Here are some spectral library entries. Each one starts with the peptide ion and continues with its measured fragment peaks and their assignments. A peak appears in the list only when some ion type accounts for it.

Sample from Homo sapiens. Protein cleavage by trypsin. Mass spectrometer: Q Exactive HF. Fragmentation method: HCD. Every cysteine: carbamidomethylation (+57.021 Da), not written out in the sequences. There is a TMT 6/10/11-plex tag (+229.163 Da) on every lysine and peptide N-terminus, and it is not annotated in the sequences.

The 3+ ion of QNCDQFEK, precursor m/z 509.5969
120.08	100	F immonium
133.04	19	C(cam) immonium
230.17	44	cleaved tag
244.09	3	internal-DQ
276.06	5	internal-CD
330.23	6	a1
358.23	26	b1
376.28	32	y1
444.28	9	a2
455.25	6	b2-17
472.27	40	b2
487.31	21	y2-18
505.32	65	y2
604.31	16	a3
632.31	17	b3
652.39	34	y3
730.31	6	b4-17
747.33	47	b4
763.42	10	y4-17
847.40	8	a5
875.39	14	b5
Confidence in the match: 99%